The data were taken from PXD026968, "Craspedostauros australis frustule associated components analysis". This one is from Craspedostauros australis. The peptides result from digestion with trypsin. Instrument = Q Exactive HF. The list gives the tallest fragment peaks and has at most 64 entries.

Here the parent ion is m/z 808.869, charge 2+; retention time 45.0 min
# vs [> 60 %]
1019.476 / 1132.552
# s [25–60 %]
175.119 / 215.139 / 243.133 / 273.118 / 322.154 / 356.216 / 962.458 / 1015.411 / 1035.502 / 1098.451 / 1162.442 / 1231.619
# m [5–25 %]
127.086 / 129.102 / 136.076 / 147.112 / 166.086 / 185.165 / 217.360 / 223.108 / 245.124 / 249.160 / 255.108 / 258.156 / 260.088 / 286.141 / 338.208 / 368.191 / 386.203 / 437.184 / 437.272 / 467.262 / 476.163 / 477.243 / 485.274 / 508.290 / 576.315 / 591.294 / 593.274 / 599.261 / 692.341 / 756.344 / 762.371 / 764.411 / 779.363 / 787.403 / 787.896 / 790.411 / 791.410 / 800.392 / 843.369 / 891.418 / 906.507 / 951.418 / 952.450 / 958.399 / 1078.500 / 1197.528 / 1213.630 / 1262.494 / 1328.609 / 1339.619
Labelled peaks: 175.119 = y(1) | 322.154 = y(2) | 437.184 = y(3) | 593.274 = y(5) | 756.344 = y(6) | 843.369 = y(7) | 958.399 = y(8) | 1015.411 = y(9) | 1162.442 = y(10) | 243.133 = b(2) | 356.216 = b(3) | 258.156 = y(2)-64 | 692.341 = y(6)-64 | 779.363 = y(7)-64 | 951.418 = y(9)-64 | 1098.451 = y(10)-64 | 1197.528 = y(11)-64 | 338.208 = b(3)-18 | 437.272 = b(4)-18 | 215.139 = a(2) | 260.088 = internal GDS | 136.076 = imm. Y
Rank 1: ELLVM[+15.9949]GDSYGVDM[+15.9949]R
Confidence: 99%
PTMs: oxidation on M5 and oxidation on M13 | Bond coverage: 11 of 13 | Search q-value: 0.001 | Protein: formate C-acetyltransferase (CAUS1442_LOCUS8662, A0A7R9WVP8) | Protein positions: 109-122 | Residues the ladder does not order: E1-L2, G10-V11